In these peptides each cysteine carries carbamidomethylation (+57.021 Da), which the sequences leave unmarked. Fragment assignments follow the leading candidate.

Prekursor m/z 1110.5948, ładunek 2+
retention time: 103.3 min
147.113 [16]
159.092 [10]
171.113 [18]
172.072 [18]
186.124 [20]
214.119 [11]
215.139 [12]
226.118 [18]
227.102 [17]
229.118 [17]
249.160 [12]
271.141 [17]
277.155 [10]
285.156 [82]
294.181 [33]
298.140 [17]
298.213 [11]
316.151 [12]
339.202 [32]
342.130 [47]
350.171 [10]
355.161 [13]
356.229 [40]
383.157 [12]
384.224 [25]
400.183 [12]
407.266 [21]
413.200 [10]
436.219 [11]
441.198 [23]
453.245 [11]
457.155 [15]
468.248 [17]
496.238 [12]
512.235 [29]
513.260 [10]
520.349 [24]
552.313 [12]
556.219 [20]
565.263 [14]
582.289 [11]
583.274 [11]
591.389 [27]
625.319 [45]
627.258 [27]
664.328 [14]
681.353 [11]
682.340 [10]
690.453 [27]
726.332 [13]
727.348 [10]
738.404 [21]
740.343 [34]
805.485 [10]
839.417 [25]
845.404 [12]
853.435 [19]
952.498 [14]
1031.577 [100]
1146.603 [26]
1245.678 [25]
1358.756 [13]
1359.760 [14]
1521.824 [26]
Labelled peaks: y1 147.11 | y2 294.18 | y3 407.27 | y4 520.35 | y5 591.39 | y6 690.45 | y7 805.49 | y9 1031.58 | y10 1146.60 | y11 1245.68 | y12 1358.76 | y13 1521.82 | b2 171.11 | b3 285.16 | b4 384.22 | y2-NH3 277.16 | b5-NH3 496.24 | b6-H2O 582.29 | b6-NH3 583.27 | b7-H2O 681.35 | b7-NH3 682.34 | b8-NH3 845.40 | a4 356.23 | int(GN) 172.07 | int(NV-CO) 186.12 | int(NV) 214.12 | int(PE) 227.10 | int(VE) 229.12 | int(GNV) 271.14 | int(VES-H2O) 298.14 | int(ALL) 298.21 | int(VES) 316.15 | int(DPE) 342.13 | int(SVY) 350.17 | int(GNVE) 400.18 | int(VDPE) 441.20 | int(DPED) 457.16 | int(PEDVA) 512.24 | int(PEDVAL) 625.32 | y12 isotope 1359.76
Match: LGNVESVYIVDPEDVALLFK [very strong]
Modifications: none
Calculated mass: 2219.1726 Da
Intensity explained: 70%
Backbone bonds with an ion: 15 of 19
Neutral mass: 2219.175 Da
Order taken from the database: L1-G2, E5-V7, P12-E13

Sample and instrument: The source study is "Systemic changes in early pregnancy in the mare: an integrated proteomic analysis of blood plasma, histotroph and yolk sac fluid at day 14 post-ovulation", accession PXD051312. Sample organism: Equus caballus. Protein cleavage by trypsin. Peptide fragmentation: HCD.